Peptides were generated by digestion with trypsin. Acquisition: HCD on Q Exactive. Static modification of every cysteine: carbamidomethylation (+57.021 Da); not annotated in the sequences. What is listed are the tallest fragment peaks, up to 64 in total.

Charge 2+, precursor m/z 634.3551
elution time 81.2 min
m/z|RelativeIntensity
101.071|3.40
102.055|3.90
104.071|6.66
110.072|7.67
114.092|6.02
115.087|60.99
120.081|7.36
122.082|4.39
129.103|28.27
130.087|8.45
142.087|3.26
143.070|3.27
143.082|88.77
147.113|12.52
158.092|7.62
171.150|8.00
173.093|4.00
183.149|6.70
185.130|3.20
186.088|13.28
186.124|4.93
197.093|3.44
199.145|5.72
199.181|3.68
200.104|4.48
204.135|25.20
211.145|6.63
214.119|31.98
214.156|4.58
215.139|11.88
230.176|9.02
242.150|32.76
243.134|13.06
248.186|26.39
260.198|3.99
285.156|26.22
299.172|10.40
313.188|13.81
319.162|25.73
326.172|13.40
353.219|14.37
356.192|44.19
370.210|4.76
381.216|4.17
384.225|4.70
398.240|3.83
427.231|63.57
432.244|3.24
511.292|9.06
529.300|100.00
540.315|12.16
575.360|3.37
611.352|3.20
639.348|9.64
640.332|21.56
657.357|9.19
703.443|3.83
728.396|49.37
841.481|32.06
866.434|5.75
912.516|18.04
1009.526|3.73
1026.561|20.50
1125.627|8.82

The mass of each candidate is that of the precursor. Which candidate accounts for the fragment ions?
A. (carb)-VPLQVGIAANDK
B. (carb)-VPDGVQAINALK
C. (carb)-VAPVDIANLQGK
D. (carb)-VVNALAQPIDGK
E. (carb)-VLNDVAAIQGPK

Answer: D ((carb)-VVNALAQPIDGK). Counting the matched b and y ions gives 4 for A, 4 for B, 5 for C, 17 for D and 4 for E.

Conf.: 0.90
Marked peaks: imm Q = 101.071; a1 = 115.087; y1-H2O = 129.103; y1-NH3 = 130.087; b1 = 143.082; y1 = 147.113; int. NA-CO = 158.092; int. PI-CO = 183.149; int. AL = 185.130; int. NA = 186.088; y2-H2O = 186.124; int. AQ = 200.104; y2 = 204.135; int. PI = 211.145; int. VN = 214.119; a2 = 214.156; b2 = 242.150; int. VNA = 285.156; int. NAL = 299.172; int. LAQ = 313.188; y3 = 319.162; int. PID = 326.172; b3 = 356.192; int. NALA = 370.210; int. ALAQ = 384.225; int. VNAL = 398.240; b4 = 427.231; y4 = 432.244; y5-H2O = 511.292; y5 = 529.300; b5 = 540.315; b6 = 611.352; y6-H2O = 639.348; y6-NH3 = 640.332; y6 = 657.357; y7 = 728.396; y8 = 841.481; y9 = 912.516; y10-NH3 = 1009.526; y10 = 1026.561; y11 = 1125.627